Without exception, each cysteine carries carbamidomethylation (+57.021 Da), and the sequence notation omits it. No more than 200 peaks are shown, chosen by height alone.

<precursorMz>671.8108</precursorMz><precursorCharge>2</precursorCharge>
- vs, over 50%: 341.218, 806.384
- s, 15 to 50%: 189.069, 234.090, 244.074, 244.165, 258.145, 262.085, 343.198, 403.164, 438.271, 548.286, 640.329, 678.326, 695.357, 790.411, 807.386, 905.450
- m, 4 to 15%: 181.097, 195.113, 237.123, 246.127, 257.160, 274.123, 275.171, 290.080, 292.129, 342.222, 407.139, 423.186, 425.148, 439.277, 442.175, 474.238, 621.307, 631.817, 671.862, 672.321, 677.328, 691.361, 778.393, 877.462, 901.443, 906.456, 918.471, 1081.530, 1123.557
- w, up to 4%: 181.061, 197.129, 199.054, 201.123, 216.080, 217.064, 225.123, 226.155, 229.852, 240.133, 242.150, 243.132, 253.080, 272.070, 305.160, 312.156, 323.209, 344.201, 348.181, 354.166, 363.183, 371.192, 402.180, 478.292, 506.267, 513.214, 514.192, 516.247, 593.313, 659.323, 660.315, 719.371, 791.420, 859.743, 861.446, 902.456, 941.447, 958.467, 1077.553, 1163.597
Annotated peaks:
275.171	y2
548.286	y4
677.328	y5
790.411	y6
918.471	y7
1081.530	y8
262.085	b2
425.148	b3
257.160	y2-H2O
258.145	y2-NH3
659.323	y5-H2O
901.443	y7-NH3
244.074	b2-H2O
407.139	b3-H2O
234.090	a2
371.192	int(QLE)
402.180	int(CIQ)
403.164	int(LEC)
516.247	int(LECI)
791.420	y6 M+1
Potential peptides:
#1 CTYQLECIQK 99%
Modified residues: only the fixed ones | Molecular formula: C56H91N15O19S2 | Monoisotopic mass: 1341.6057 Da | Share of listed intensity explained: 26% | Taxon: Leishmania mexicana | Measured neutral mass: 1341.607 Da

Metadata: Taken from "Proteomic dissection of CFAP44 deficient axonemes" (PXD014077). The sample material stems from Leishmania mexicana MHOM/GT/2001/U1103. Experimental condition: strain: MHOM/GT/2001/U1103 Cas9 T7; material: flagellar skeletons (axonemes) of promastigotes; genotype: parental (Cas9 T7); extract: detergent- and salt-insoluble flagellar skeleton fraction. Protease: trypsin. MS2 spectra: HCD, acquired on Q Exactive.